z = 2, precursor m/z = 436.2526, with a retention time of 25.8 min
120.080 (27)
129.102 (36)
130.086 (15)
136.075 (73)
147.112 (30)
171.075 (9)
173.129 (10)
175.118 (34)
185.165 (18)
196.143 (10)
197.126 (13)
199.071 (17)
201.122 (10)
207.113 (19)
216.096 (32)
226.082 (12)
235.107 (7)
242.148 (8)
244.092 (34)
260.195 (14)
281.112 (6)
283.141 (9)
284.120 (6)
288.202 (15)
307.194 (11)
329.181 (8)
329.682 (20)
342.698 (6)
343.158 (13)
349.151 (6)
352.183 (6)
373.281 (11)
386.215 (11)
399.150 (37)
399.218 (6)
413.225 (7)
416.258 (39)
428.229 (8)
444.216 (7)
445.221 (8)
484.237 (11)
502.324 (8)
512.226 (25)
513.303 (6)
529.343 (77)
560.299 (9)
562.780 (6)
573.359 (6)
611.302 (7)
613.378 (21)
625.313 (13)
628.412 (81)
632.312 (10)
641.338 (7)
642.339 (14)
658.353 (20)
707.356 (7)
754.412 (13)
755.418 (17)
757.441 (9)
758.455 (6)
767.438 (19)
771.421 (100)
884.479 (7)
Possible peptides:
1. NEVIQIR, probability 0.98
PTMs: none; Calculated monoisotopic mass: 870.4923 Da; Explained intensity: 29%; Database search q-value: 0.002; From protein: Hpc2-related domain-containing protein (pqn-80, A0A0K3AX73); Position in protein: 19-25
Assigned peaks:
175.118: y1
216.096: a2
226.082: b2-H2O
244.092: b2
288.202: y2
343.158: b3
416.258: y3
529.343: y4
628.412: y5

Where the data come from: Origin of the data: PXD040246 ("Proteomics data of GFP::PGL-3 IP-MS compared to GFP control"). The sample derives from Caenorhabditis elegans. Experimental condition: material: embryos; treatment: heat stress (26 °C); extract: GFP-Trap immunoprecipitation. Proteins were digested with trypsin. Note that the data were acquired on Orbitrap Exploris 480 with HCD fragmentation.